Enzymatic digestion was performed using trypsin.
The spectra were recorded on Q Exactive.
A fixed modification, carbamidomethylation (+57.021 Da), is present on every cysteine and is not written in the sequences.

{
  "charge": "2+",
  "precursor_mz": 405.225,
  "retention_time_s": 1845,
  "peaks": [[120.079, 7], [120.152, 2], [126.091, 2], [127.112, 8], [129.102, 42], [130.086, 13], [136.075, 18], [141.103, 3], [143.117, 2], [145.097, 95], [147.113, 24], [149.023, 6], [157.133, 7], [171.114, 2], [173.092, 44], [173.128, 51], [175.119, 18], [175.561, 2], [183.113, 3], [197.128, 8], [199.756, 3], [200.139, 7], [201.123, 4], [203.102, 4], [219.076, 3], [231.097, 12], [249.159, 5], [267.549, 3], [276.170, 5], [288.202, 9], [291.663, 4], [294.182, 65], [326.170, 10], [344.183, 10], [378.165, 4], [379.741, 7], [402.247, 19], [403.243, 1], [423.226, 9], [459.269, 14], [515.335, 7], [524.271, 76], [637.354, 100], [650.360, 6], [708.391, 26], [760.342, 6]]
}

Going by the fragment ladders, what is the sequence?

The precursor appears at m/z 405.225 with charge 2+; its neutral mass is 808.435 Da.

From the C-terminus, the y series, with water plus one proton (19.018) as its origin:
y1 147.113: +128.095 = K
y2 294.182: +147.069 = F
y3 423.226: +129.044 = E
y4 524.271: +101.045 = T
y5 637.354: +113.083 = L/I
y6 708.391: +71.037 = A
MH+ - last y ion: 101.05 = T

matched_peptide = TAITEFK; calculated_mass = 808.433 Da. Caveat: nothing in these steps tells L from I.

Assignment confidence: near certain
Identified fragments: 147.113: y1 +K, 294.182: y2 +F, 423.226: y3 +E, 524.271: y4 +T, 637.354: y5 +I, 708.391: y6 +A, 173.092: b2 +TA, 129.102: y1-H2O, 130.086: y1-NH3, 276.170: y2-H2O, 145.097: a2, 203.102: int TE-CO, 231.097: int TE, 326.170: int ITE-H2O, 344.183: int ITE, 378.165: int TEF, 120.079: immonium F